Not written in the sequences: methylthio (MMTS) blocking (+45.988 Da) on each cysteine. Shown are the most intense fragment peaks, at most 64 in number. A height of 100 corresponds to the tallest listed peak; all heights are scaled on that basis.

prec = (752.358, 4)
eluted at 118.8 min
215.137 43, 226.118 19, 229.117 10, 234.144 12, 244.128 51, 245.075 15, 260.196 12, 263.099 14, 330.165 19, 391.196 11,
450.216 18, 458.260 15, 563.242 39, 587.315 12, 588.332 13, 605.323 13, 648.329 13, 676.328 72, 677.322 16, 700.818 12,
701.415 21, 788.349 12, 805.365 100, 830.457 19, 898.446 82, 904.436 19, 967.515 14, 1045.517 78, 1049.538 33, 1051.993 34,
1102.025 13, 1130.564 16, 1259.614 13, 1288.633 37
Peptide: KDFDGIEVEDEENVKEYHEIEQAIK
Confidence in the match: confident, 98%
Theoretical neutral mass: 3005.4142 Da | Backbone bonds with an ion: 12 of 24 | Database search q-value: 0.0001 | Residues the ladder does not order: K1-D2, D4-G5, E9-K15, E16-Y17, E21-A23, I24-K25
Fragment assignments:
226.118  b2-H2O
229.117  internal-EV
244.128  b2
245.075  internal-ED
260.196  y2
263.099  internal-DF
391.196  b3
563.242  b5
588.332  y5
648.329  a6
676.328  b6
701.415  y6
788.349  b7-NH3
805.365  b7
830.457  y7
904.436  b8
967.515  y8
1051.993  y17++
1259.614  y10

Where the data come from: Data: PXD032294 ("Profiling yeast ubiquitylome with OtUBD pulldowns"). Organism of origin: Saccharomyces cerevisiae. Conditions of this sample: material: whole cell lysate, affinity pulldown eluate; medium: YPD; time: mid-exponential phase. The proteins were cleaved with trypsin. Instrument: Q Exactive.